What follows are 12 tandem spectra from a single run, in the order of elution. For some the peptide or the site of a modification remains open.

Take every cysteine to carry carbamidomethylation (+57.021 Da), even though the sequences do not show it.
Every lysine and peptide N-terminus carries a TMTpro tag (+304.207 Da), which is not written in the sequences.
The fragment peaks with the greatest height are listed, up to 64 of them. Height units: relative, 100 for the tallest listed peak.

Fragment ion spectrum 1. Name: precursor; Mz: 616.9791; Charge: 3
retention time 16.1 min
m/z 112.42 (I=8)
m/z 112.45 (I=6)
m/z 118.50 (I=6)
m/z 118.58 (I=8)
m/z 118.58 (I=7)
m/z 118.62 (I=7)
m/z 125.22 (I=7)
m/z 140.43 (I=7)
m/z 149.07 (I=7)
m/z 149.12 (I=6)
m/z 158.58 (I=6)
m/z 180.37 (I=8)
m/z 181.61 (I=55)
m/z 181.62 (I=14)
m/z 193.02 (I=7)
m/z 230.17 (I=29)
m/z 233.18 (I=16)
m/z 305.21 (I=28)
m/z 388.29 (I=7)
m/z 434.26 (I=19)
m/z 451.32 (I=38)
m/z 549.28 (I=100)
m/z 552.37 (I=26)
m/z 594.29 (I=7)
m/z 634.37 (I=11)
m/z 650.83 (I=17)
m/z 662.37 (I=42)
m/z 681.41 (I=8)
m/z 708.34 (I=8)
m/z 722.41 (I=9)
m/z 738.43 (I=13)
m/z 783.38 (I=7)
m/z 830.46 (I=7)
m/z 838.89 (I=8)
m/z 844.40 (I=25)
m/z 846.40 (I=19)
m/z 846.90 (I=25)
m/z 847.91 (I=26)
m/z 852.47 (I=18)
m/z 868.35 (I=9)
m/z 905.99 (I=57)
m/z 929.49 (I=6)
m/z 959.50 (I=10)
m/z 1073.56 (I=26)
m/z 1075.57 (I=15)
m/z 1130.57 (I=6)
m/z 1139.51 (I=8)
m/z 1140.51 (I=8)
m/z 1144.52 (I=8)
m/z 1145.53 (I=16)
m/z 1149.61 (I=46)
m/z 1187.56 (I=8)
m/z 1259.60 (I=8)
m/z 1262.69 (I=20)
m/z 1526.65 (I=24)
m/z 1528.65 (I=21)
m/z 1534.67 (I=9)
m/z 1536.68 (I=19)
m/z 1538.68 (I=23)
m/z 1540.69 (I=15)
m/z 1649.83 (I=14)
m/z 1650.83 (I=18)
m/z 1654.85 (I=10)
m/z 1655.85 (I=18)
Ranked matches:
1. EDLPAENGETK and a potassium ion in place of a proton (+37.956 Da), position not fixed by the fragments	90%
What each peak is: {"intact tag": 305.21, "b(1)": 434.26, "y(1)": 451.32, "b(2)": 549.28, "y(2)": 552.37, "y(8)^2+": 594.29, "a(3)": 634.37, "y(9)^2+": 650.83, "b(3)": 662.37, "y(3)": 681.41, "y(10)^2+": 708.34, "y(4)": 738.43, "b(5)": 830.46, "y(5)": 852.47, "y(8)": 1187.56}

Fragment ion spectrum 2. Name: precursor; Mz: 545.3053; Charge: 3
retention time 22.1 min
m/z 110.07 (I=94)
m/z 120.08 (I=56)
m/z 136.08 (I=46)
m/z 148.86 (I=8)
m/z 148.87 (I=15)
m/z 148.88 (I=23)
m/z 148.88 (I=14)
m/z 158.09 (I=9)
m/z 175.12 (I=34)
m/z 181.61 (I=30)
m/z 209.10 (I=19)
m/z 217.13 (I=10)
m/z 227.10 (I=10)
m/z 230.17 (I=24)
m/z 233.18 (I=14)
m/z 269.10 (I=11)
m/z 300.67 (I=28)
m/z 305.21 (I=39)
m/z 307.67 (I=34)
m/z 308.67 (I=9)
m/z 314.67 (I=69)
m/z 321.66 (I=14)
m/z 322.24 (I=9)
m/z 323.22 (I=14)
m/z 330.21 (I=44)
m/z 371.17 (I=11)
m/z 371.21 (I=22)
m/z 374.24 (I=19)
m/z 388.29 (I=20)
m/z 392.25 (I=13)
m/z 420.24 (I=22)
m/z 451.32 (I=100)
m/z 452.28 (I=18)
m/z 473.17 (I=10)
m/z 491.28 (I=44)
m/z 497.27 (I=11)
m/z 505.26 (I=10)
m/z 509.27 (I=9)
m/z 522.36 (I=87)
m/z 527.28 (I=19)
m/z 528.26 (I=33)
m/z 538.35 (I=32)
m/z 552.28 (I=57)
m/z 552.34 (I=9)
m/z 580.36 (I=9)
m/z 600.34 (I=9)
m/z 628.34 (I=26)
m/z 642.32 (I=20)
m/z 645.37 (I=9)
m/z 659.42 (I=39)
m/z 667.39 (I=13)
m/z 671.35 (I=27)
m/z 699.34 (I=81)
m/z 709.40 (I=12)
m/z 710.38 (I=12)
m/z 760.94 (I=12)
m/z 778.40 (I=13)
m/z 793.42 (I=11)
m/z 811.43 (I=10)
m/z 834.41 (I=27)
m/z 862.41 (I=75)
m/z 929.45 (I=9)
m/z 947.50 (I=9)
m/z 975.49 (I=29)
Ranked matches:
1. SCFYIHAK	99%
What each peak is: {"imm H": 110.07, "imm F": 120.08, "imm Y": 136.08, "internal HA": 209.10, "intact tag": 305.21, "y(3)^2+": 330.21, "b(1)": 392.25, "y(1)": 451.32, "y(2)": 522.36, "b(2)": 552.28, "y(3)": 659.42, "a(3)": 671.35, "b(3)": 699.34, "a(4)": 834.41, "b(4)": 862.41, "a(5)": 947.50, "b(5)": 975.49}

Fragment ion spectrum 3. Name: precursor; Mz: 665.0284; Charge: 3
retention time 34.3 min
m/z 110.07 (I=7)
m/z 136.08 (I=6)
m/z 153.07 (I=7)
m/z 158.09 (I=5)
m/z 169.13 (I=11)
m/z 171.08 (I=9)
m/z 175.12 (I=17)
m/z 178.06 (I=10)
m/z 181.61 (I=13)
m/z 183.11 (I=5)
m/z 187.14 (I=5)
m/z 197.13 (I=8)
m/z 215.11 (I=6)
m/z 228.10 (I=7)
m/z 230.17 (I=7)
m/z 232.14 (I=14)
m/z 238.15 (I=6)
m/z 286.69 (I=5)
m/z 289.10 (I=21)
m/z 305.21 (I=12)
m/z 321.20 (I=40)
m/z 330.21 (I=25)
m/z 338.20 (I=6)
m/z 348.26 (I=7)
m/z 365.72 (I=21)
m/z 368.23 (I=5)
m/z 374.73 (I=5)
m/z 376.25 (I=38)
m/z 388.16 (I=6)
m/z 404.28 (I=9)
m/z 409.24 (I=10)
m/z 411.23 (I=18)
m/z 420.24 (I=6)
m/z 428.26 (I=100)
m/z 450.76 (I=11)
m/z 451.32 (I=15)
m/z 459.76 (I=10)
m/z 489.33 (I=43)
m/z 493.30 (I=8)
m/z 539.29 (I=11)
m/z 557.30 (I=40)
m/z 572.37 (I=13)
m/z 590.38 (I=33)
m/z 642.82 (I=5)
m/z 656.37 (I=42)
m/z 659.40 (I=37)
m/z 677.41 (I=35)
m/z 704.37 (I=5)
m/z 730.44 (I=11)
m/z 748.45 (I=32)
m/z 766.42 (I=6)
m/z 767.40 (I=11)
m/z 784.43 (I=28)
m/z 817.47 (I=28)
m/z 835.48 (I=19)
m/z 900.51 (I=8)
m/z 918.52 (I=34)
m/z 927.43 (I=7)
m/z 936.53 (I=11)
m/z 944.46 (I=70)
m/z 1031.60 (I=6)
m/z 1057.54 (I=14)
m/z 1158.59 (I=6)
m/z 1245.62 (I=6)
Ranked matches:
1. ALTSASTLCQVEPVGR	99%
What each peak is: {"y(1)-17": 158.09, "internal PV-28": 169.13, "y(1)": 175.12, "internal PV": 197.13, "y(2)-17": 215.11, "y(2)": 232.14, "internal CQ": 289.10, "intact tag": 305.21, "a(1)": 348.26, "b(1)": 376.25, "internal CQV": 388.16, "y(4)-17": 411.23, "y(4)": 428.26, "b(2)": 489.33, "y(5)-18": 539.29, "y(5)": 557.30, "b(3)-18": 572.37, "b(3)": 590.38, "y(6)": 656.37, "b(4)-18": 659.40, "b(4)": 677.41, "b(5)-18": 730.44, "b(5)": 748.45, "y(7)-18": 766.42, "y(7)-17": 767.40, "y(7)": 784.43, "b(6)-18": 817.47, "b(6)": 835.48, "b(7)-18": 918.52, "y(8)-17": 927.43, "b(7)": 936.53, "y(8)": 944.46, "b(8)-18": 1031.60, "y(9)": 1057.54, "y(10)": 1158.59, "y(11)": 1245.62}

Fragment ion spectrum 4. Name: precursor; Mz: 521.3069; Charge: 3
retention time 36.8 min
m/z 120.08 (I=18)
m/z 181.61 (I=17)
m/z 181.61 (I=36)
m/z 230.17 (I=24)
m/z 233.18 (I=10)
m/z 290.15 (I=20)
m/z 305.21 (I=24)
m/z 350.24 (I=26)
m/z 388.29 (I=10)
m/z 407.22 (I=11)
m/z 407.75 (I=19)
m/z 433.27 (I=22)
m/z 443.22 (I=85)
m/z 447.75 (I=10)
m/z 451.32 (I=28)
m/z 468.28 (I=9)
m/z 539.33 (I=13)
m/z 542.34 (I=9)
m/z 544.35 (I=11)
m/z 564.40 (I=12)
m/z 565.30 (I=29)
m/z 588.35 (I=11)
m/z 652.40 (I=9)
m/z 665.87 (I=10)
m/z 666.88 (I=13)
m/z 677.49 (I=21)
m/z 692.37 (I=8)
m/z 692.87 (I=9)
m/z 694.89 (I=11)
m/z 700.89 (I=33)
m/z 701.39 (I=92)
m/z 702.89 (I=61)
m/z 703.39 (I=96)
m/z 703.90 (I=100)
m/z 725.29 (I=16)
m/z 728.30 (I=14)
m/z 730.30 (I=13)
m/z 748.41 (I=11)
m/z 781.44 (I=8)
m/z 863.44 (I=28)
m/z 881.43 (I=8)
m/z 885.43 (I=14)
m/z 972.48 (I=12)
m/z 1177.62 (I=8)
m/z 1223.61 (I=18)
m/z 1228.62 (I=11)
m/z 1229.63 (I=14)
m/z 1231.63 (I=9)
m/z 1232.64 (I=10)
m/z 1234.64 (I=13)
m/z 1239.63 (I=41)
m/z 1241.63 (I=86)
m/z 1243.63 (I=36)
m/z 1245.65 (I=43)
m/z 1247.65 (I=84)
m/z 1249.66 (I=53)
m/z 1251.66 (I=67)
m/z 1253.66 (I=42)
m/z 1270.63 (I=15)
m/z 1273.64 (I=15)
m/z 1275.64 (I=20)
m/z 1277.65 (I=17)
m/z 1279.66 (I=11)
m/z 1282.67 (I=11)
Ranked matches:
1. QSVEDILK + a sodium ion in place of a proton (+21.982 Da) (site open)	40%
What each peak is: {"intact tag": 305.21, "y(4)^2+": 407.75, "b(1)": 433.27, "y(1)": 451.32, "y(2)": 564.40, "y(3)": 677.49, "b(4)": 748.41, "b(5)": 885.43}

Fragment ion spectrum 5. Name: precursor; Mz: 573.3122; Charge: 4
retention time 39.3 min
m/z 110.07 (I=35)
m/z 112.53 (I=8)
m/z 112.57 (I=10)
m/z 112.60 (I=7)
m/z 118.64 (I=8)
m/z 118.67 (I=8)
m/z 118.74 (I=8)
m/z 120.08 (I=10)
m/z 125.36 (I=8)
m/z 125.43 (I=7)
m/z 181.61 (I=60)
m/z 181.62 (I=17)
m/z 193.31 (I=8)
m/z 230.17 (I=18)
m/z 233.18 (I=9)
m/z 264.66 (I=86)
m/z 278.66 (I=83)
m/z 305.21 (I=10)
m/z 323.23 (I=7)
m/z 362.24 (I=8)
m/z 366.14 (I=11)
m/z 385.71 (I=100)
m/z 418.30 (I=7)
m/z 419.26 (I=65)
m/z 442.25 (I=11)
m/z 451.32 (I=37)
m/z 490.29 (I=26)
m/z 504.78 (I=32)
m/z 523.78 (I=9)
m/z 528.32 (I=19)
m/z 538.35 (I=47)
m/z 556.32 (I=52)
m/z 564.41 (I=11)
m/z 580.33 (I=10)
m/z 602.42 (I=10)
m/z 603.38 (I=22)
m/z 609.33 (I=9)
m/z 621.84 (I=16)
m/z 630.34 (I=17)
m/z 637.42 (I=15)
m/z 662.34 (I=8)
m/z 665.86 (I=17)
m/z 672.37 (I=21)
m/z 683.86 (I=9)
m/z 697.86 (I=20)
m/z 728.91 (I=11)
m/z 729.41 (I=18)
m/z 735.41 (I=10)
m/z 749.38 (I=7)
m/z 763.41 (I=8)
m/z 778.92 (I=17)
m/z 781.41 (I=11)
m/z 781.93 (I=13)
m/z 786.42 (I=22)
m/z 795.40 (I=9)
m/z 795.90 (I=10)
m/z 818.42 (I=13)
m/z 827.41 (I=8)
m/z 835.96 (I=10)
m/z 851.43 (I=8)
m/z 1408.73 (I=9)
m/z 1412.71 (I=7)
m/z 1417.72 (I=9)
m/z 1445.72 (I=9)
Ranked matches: none found

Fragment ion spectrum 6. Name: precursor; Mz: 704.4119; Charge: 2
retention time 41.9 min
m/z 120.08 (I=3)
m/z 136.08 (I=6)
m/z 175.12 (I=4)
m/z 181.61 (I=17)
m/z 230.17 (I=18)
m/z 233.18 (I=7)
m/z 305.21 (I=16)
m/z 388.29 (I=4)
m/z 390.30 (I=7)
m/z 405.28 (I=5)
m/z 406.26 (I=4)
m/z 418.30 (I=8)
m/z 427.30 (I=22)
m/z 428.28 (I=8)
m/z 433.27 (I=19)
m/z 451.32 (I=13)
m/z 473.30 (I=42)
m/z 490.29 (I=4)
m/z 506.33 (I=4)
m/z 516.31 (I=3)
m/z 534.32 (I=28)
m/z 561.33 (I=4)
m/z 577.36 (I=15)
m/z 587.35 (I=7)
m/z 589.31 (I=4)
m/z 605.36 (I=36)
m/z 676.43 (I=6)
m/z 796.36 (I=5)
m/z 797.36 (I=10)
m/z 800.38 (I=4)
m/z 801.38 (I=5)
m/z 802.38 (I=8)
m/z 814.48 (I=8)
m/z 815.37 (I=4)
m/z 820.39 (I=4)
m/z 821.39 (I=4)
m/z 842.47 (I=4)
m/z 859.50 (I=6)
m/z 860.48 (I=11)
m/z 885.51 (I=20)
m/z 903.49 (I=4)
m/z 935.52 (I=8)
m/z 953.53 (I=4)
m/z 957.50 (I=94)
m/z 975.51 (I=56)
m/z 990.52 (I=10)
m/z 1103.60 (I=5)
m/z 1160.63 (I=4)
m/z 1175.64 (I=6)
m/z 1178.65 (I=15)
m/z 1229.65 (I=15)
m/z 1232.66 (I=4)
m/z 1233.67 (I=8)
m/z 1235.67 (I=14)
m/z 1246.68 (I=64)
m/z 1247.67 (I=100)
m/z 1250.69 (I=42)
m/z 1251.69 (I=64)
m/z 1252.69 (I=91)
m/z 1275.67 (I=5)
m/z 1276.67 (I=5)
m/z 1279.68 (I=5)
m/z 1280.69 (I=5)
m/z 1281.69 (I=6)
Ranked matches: none found

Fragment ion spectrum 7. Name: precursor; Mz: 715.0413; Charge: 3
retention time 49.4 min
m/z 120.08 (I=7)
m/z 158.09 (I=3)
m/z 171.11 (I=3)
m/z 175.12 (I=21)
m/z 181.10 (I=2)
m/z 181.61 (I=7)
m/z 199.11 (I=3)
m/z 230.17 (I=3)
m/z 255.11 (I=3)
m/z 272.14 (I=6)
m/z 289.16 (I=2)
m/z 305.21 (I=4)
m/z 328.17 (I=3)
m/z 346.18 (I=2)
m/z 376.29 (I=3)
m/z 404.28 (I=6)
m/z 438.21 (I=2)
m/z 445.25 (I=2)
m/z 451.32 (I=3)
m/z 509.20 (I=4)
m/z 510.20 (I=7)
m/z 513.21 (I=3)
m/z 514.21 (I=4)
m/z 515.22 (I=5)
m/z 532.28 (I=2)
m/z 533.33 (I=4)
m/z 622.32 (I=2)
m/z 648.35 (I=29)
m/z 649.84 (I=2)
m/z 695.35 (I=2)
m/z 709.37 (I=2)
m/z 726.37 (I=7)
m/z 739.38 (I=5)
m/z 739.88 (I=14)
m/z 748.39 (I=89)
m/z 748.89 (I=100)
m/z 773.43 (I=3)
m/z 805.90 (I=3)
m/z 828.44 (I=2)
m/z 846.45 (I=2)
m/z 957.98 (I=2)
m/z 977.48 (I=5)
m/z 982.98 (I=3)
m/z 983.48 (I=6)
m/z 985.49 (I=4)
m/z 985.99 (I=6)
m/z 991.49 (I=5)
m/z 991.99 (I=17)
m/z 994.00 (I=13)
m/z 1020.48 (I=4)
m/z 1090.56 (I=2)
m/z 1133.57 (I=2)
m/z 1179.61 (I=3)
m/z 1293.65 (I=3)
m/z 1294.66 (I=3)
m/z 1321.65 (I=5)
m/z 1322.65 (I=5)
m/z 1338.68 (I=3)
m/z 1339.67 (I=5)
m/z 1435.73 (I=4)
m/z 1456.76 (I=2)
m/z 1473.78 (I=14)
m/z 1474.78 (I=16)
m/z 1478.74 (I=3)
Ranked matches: none found

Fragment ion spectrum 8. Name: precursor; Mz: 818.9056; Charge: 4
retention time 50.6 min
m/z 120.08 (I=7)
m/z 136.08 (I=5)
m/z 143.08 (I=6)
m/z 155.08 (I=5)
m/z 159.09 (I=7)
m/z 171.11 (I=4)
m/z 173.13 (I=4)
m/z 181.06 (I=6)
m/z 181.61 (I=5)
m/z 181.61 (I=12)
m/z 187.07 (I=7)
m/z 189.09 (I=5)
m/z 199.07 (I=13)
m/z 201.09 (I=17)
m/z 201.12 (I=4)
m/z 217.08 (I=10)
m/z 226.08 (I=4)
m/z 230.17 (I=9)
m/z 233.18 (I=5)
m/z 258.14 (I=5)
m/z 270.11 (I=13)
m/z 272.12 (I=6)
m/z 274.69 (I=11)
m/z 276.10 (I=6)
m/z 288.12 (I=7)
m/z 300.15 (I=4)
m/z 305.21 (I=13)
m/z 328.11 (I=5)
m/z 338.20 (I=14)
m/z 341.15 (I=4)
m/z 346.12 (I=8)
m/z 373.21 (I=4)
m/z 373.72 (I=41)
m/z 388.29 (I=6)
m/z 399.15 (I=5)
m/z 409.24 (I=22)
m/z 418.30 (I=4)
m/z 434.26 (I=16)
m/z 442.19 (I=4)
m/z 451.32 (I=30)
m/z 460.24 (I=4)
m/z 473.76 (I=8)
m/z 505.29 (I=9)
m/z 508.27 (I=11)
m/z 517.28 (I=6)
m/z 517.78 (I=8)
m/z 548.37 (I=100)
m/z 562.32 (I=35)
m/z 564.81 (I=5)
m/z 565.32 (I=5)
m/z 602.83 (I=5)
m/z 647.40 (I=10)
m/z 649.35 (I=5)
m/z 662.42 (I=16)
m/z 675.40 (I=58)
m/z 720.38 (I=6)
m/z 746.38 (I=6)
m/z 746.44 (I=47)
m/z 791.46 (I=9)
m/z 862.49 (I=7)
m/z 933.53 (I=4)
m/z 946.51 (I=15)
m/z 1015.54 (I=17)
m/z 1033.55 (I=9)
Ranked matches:
1. EAGIAAESLGEMAESSGVSEEAAENPK with an M+1 precursor	90%
What each peak is: {"internal AA": 143.08, "internal GI": 171.11, "internal SL-28": 173.13, "internal GE": 187.07, "internal ES-28": 189.09, "internal ES-18": 199.07, "internal AE": 201.09, "internal SL": 201.12, "internal ES": 217.08, "internal SLG": 258.14, "internal AES-18": 270.11, "internal AAE": 272.12, "y(2)^2+": 274.69, "internal AES": 288.12, "internal LGE": 300.15, "intact tag": 305.21, "internal SEE-18": 328.11, "internal ENP": 341.15, "internal SEE": 346.12, "b(1)": 434.26, "y(1)": 451.32, "b(2)": 505.29, "y(2)": 548.37, "b(3)": 562.32, "a(4)": 647.40, "y(3)": 662.42, "b(4)": 675.40, "b(5)": 746.44, "y(4)": 791.46, "y(5)": 862.49, "y(6)": 933.53, "b(7)": 946.51, "b(8)-18": 1015.54, "b(8)": 1033.55}

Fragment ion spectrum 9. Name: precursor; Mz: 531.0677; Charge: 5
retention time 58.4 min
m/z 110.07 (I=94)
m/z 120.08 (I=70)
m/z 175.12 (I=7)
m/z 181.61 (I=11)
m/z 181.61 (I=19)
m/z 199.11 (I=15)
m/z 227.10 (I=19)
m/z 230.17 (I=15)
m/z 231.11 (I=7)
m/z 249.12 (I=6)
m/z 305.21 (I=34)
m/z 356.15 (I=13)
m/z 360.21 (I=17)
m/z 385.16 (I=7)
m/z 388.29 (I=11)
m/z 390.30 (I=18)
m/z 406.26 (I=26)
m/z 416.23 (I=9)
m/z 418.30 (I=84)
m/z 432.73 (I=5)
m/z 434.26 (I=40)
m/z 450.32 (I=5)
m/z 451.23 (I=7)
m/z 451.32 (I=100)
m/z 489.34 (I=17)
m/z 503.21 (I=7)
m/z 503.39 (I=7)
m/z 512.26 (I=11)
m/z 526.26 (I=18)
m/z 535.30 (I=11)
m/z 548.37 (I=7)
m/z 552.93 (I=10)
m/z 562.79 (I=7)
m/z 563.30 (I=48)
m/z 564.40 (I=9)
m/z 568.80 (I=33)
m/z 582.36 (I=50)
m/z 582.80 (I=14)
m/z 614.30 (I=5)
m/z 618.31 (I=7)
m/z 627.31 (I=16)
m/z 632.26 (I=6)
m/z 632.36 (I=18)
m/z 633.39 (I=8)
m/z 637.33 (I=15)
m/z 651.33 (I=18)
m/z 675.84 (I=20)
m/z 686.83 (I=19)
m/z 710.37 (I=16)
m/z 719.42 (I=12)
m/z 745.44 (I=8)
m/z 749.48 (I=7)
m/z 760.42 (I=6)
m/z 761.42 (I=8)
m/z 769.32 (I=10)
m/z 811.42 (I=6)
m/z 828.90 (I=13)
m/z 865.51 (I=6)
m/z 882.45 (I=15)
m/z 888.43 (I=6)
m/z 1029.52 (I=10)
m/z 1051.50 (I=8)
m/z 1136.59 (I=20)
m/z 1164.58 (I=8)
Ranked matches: no reliable match

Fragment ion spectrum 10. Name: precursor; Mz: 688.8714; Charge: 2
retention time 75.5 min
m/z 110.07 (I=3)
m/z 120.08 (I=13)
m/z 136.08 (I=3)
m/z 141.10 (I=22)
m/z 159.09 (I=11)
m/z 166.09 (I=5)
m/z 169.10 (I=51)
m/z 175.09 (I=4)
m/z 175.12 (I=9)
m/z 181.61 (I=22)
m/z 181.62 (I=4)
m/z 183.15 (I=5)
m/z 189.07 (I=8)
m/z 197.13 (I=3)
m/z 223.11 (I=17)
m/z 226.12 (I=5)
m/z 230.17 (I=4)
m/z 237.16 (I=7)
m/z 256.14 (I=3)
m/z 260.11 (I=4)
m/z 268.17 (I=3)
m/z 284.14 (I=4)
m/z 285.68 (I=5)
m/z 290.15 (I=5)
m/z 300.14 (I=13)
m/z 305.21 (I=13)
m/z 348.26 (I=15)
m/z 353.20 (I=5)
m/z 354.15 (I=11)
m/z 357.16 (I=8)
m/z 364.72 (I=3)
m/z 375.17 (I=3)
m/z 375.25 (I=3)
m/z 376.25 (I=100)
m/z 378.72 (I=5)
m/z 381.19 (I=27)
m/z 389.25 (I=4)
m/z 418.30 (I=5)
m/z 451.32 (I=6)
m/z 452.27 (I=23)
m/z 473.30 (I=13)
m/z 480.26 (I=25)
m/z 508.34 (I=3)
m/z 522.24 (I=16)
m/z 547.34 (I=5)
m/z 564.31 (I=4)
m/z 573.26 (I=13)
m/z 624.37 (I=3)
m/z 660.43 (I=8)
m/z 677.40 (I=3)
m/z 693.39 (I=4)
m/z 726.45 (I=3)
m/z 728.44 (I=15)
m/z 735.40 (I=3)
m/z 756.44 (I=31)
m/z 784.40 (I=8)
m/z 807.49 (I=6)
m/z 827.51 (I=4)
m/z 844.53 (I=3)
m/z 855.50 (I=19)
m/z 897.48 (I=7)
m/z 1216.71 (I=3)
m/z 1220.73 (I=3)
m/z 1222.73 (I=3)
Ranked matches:
1. APPWVPAMGF	99%
What each peak is: {"imm F": 120.08, "imm W": 159.09, "y(1)": 166.09, "y(2)": 223.11, "internal AMG": 260.11, "internal VPA": 268.17, "internal PAM": 300.14, "intact tag": 305.21, "a(1)": 348.26, "y(3)": 354.15, "internal PAMG": 357.16, "b(1)": 376.25, "internal PPW": 381.19, "b(2)": 473.30, "internal PPWV": 480.26, "y(5)": 522.24, "a(4)": 728.44, "b(4)": 756.44, "a(5)": 827.51, "b(5)": 855.50}

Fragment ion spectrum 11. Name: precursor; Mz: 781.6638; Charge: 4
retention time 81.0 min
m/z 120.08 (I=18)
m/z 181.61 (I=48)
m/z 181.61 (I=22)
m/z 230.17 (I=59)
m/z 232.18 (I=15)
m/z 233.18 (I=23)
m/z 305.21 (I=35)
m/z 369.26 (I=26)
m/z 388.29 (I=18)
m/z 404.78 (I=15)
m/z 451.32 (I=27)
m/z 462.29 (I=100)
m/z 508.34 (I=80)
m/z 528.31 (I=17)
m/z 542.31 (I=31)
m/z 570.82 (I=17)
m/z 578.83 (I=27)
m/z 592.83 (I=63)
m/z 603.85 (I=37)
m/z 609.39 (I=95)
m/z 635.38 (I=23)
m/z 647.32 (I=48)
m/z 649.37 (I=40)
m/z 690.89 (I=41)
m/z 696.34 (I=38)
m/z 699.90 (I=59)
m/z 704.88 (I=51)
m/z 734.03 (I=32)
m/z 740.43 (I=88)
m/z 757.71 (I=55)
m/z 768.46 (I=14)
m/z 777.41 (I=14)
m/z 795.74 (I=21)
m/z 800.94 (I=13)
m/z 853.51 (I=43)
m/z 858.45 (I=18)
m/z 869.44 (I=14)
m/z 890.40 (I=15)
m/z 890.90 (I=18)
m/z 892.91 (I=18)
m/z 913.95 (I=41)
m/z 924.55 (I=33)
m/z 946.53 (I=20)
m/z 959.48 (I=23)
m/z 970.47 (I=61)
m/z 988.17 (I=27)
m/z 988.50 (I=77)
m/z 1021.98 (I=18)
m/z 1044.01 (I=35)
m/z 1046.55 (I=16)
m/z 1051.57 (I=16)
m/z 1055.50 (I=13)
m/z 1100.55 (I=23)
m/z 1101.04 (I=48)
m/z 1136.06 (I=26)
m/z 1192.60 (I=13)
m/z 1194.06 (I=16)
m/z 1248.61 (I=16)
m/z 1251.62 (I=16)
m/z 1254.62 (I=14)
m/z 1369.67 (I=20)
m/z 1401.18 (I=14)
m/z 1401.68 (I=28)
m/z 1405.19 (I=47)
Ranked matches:
1. KADCTITMADSDFLALMTGK with a sodium ion in place of a proton (+21.982 Da); the site is not settled	90%
What each peak is: {"imm F": 120.08, "intact tag": 305.21, "b(1)^2+": 369.26, "b(2)^2+": 404.78, "y(1)": 451.32, "b(3)^2+": 462.29, "y(2)": 508.34, "b(4)^2+": 542.31, "b(5)^2+": 592.83, "y(3)": 609.39, "b(6)^2+": 649.37, "b(7)-18^2+": 690.89, "b(7)^2+": 699.90, "y(10)^2+": 704.88, "y(4)": 740.43, "parent-17^4+": 777.41, "b(9)^2+": 800.94, "y(5)": 853.51, "b(10)^2+": 858.45, "y(14)^2+": 913.95, "y(6)": 924.55, "b(12)^2+": 970.47, "b(13)^2+": 1044.01, "b(14)^2+": 1100.55, "y(17)^2+": 1101.04, "b(15)^2+": 1136.06, "b(16)^2+": 1192.60, "y(19)^2+": 1194.06}

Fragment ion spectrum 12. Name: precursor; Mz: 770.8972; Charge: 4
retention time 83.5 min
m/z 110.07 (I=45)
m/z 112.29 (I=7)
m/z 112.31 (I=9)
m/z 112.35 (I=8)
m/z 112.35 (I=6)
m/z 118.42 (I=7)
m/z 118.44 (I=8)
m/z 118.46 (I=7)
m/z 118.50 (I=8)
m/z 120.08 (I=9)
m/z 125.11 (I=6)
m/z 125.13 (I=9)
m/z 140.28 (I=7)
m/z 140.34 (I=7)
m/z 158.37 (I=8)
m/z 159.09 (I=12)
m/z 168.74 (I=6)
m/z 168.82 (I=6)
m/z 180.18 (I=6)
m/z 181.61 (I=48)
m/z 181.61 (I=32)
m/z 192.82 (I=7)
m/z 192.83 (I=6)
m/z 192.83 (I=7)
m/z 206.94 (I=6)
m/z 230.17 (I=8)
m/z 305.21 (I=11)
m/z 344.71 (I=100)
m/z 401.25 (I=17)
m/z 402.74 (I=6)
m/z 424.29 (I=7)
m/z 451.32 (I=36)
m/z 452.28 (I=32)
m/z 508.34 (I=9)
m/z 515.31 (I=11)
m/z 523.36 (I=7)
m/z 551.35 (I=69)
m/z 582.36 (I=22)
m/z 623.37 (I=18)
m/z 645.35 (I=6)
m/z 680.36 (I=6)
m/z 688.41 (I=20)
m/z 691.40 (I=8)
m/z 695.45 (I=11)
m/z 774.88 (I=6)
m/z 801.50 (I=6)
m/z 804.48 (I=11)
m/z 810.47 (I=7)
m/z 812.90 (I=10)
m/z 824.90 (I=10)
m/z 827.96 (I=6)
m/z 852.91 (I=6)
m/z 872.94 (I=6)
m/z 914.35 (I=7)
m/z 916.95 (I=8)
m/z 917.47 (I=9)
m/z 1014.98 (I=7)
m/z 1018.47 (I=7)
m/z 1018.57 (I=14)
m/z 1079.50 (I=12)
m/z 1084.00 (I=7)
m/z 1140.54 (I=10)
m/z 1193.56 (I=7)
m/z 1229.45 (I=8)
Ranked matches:
1. FVHLLDQSDQDFQEELDLMK with a sodium ion in place of a proton (+21.982 Da) (unlocalised)	90%
What each peak is: {"imm H": 110.07, "imm F": 120.08, "intact tag": 305.21, "b(3)^2+": 344.71, "b(4)^2+": 401.25, "a(1)": 424.29, "y(1)": 451.32, "b(1)": 452.28, "b(6)^2+": 515.31, "a(2)": 523.36, "b(2)": 551.35, "y(2)": 582.36, "b(9)^2+": 680.36, "b(3)": 688.41, "y(3)": 695.45, "b(4)": 801.50, "y(4)": 810.47, "b(11)^2+": 812.90, "y(11)-17^2+": 852.91, "b(14)^2+": 1014.98, "b(15)^2+": 1079.50, "y(15)^2+": 1084.00, "y(16)^2+": 1140.54, "b(17)^2+": 1193.56}

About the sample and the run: Derived from Homo sapiens. Proteins were proteolysed with trypsin. Mass spectrometer Orbitrap Eclipse, fragmentation HCD.